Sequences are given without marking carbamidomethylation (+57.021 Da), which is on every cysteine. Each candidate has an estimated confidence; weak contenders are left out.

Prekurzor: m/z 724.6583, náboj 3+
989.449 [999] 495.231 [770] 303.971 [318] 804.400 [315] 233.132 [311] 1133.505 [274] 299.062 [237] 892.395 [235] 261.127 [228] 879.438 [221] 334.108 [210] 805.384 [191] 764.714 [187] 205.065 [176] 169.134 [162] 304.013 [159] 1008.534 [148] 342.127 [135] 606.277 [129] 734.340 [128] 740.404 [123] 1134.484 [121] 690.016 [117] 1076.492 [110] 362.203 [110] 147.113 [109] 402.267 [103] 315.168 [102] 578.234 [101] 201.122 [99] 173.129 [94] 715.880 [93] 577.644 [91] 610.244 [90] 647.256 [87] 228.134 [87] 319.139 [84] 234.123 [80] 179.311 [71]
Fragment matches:
147.113: y1 +K
362.203: y3 +SQ
606.277: y5 +ED
734.340: y6 +Q
805.384: y7 +A
989.449: y9 +PS
495.231: y9++
1076.492: y10 +S
1133.505: y11 +G
205.065: b2 +GM[Oxidation]
334.108: b3 +E
578.234: b5 +ML
892.395: b8 +SIN
647.256: b6-H2O
173.129: internal LS-CO
201.122: internal LS
228.134: internal IN
315.168: internal SIN
319.139: internal NFG
Candidates, best first:
#1 GM[Oxidation]EMLSINFGSPSAQEDSQK (0.98)
Mods: oxidation on M2
Formula: C89H142N24O35S2
Mass error: +0.9 ppm
Matched intensity: 55%
Backbone bonds with an ion: 12 of 19
From protein: Guanine nucleotide-binding protein G(T) subunit alpha-2 isoform X1 (gnat2, A0AC58G638)
Protein's organism: Danio rerio
Measured neutral mass: 2170.953 Da
Residues whose order the peaks leave open: G1-M2, M4-L5, S6-N8, P12-S13, E16-D17, S18-Q19

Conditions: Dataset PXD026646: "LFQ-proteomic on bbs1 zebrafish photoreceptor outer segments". Taxon: Danio rerio. Sample details: material: photoreceptor outer segments (retina); genotype: wild type sibling; time: adult, 5 months; extract: sucrose gradient enriched outer segments. Protein cleavage by trypsin. The spectra come from Q Exactive HF, and fragmentation was by HCD.